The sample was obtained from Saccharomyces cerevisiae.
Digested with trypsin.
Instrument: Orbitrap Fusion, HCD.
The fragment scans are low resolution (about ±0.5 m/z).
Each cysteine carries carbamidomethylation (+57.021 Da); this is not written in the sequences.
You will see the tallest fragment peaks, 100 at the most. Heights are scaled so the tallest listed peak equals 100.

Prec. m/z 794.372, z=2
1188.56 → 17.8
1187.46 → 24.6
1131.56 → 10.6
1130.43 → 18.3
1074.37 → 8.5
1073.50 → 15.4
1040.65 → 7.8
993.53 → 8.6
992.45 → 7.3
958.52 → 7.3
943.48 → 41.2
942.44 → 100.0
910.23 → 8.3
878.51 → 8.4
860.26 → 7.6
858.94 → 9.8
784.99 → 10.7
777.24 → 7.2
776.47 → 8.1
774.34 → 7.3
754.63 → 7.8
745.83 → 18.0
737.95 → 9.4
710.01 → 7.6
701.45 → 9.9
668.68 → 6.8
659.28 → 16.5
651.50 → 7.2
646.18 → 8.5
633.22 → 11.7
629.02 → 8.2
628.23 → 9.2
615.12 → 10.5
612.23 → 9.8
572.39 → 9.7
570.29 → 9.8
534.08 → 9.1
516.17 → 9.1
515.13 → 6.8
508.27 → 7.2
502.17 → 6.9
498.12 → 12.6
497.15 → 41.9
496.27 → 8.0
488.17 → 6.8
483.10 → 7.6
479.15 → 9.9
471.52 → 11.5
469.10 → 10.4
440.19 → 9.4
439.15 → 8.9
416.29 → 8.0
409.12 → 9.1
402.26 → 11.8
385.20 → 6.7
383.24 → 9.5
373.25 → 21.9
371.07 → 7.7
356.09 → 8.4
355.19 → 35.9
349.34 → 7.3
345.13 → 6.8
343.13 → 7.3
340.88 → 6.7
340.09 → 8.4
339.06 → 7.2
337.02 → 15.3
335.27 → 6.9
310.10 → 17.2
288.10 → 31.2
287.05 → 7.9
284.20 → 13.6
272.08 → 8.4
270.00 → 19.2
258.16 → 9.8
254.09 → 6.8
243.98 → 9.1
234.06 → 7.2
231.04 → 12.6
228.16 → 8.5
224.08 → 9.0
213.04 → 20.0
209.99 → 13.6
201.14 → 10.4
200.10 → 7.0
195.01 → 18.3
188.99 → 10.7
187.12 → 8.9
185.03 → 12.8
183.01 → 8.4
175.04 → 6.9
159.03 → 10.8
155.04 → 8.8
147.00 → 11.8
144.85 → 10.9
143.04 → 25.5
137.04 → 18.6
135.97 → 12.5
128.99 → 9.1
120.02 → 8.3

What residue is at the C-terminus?
Lysine, K.

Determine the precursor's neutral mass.
The neutral mass is 1586.729 Da, from (m/z − 1.00728) × 2.

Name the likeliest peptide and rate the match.
ETGIGGMPADSYVYK
P(correct): 0.99

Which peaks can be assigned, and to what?
immonium Y 135.97
y1 147.00
b2-H2O 213.04
b2 231.04
b3-H2O 270.00
b3 288.10
y2 310.10
a4 373.25
b4-H2O 383.24
y3 409.12
b5-H2O 440.19
b6-H2O 497.15
b6-H2O iso1 498.12
b6 515.13
y4 572.39
b7-H2O 628.23
b7 646.18
y5 659.28
y6 774.34
y8 942.44
y8 iso1 943.48
y9 1073.50
y9 iso1 1074.37
y10 1130.43
y10 iso1 1131.56
y11 1187.46
y11 iso1 1188.56

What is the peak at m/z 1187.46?
mz=1187.46; ion=y11; description=the last 11 residues (GGMPADSYVYK), charge 1+

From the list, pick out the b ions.
b2, b3, b6 and b7.

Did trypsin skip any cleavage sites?
No, none.